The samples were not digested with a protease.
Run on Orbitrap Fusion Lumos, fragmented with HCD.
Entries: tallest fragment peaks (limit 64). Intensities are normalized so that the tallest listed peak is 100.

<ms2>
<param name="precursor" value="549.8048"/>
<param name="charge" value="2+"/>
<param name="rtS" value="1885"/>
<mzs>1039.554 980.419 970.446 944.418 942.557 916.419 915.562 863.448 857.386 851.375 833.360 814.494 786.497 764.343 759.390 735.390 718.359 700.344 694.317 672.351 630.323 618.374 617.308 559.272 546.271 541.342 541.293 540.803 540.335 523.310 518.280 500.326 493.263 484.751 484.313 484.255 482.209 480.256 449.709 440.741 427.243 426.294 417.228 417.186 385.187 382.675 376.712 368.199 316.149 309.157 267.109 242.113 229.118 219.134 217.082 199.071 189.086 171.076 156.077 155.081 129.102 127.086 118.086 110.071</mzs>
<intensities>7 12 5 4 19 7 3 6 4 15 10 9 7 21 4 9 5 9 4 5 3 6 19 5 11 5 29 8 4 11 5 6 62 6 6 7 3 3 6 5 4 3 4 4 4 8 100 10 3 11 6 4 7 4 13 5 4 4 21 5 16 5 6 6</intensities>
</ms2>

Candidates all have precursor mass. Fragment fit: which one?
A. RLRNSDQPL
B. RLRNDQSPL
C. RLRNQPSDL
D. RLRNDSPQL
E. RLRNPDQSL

(E)
The counts of b and y ions that match are 4 for A, 4 for B, 4 for C, 4 for D and 7 for E.

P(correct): 0.95
What each peak is:
376.712: b(6)++
541.293: p-NH3++
523.310: b(4)-NH3
368.199: b(6)-NH3++
735.390: b(6)-NH3
540.803: p-H2O++
484.255: b(8)++
863.448: b(7)-NH3
440.741: b(7)++
559.272: y(5)
540.335: b(4)
219.134: y(2)
426.294: b(3)
Further peaks fit a co-eluting peptide: KRFSVPVQH [z=2] - y(1) 156.077, y(4) 480.256, b(5) 618.374, b(7) 814.494, b(8) 942.557